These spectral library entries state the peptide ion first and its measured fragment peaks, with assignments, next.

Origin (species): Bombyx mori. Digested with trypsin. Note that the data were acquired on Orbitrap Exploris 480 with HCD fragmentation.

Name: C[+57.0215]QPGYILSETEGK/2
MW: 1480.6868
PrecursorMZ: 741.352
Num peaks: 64
153.066 3
155.082 10 PG internal
159.092 9
160.054 5
161.038 10
169.097 4
169.133 2
170.092 4
175.119 2
178.065 100
181.061 21
186.124 2 y2-H2O
198.088 14
199.053 2
201.123 3 LS internal
204.135 9 y2
226.155 2
227.048 3
240.098 6
243.091 2
244.074 2
244.166 11
258.110 2
261.103 4 a2
271.084 6 b2-H2O
272.070 15 b2-NH3
289.097 45 b2
290.150 4
315.167 3 y3-H2O
318.145 18 PGY internal
333.190 5
369.142 4
387.151 2
403.235 10
431.229 14 PGYI internal
434.225 8 y4
454.304 3
516.319 4
542.258 3
544.313 8 PGYIL internal
563.267 5 y5
597.308 8 y11^2
616.309 2
631.347 3 PGYILS internal
632.282 2
650.301 24 y6
703.339 2
745.370 3 y7-H2O
760.386 4
763.384 25 y7
774.373 4
782.344 4
843.426 2
861.436 3
876.468 15 y8
972.468 3
982.599 4
990.480 4
1002.489 2
1039.531 6 y9
1096.549 11 y10
1148.532 3
1175.594 6 y11-H2O
1193.608 70 y11
Chance of being right: 0.99